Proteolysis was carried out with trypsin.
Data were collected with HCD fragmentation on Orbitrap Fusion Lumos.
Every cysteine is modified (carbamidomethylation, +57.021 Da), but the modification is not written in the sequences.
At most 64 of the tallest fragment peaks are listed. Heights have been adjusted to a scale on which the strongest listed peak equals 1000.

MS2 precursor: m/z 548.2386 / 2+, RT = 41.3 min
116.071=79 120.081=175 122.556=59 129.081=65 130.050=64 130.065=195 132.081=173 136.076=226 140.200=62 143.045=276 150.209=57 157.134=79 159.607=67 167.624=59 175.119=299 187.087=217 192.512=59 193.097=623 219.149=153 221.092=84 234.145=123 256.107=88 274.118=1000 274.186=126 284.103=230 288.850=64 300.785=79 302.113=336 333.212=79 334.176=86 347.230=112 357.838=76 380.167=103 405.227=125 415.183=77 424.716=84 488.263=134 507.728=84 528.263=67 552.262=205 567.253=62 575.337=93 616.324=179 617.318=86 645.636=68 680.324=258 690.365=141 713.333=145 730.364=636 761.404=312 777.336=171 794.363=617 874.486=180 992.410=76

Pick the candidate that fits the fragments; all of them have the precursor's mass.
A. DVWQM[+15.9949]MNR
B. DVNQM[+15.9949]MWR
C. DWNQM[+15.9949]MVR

Answer: C, DWNQM[+15.9949]MVR. Matches among the b and y ions: 1 for A, 1 for B and 7 for C.

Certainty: 90%
Could also be: DWNQMM[+15.9949]VR (confidence 5%)
Peak annotations for the leading candidate:
ion	m/z
a2	274.118
y6-CH4SO	730.364
y6	794.363
b2	302.113
y1	175.119
y5	680.324
b2-H2O	284.103
y4	552.262
y5-CH4SO	616.324
y6-NH3	777.336
y4-CH4SO	488.263
y2	274.186
y3	405.227